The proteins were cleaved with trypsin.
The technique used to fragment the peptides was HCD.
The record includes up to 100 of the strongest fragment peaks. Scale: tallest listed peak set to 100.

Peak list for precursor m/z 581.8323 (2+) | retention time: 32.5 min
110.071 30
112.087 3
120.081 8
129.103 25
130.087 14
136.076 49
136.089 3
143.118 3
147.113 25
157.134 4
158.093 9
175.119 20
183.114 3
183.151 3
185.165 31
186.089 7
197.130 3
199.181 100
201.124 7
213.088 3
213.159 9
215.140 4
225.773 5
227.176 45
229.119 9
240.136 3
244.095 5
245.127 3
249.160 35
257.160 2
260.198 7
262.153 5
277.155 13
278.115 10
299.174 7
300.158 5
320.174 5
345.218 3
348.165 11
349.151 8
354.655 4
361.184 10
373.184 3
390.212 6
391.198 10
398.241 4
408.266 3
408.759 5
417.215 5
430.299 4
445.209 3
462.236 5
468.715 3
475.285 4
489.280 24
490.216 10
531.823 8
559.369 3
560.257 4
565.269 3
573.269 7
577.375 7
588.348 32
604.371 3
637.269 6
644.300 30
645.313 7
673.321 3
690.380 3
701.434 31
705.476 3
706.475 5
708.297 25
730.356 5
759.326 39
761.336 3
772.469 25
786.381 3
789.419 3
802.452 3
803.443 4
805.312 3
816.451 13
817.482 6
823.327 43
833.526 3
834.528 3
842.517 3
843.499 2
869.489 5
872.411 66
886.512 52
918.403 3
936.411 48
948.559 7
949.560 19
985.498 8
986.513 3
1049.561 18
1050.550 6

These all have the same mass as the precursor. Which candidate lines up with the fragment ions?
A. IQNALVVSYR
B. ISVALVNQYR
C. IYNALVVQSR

Which one? C, IYNALVVQSR. b and y ions that find a matching peak: 2 for A, 3 for B and 11 for C.

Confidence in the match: secure, 99%
Peak assignments:
112.087	Imm-R-NH3
136.076	Imm-Y
158.093	y1-NH3
175.119	y1
245.127	y2-NH3
249.160	a2
262.153	y2
277.155	b2
299.174	internal-NAL
349.151	internal-YNA
373.184	b3-H2O
390.212	y3
391.198	b3
398.241	internal-NALV
445.209	b4-NH3
462.236	b4
489.280	y4
588.348	y5
701.434	y6
772.469	y7
869.489	y8-NH3
886.512	y8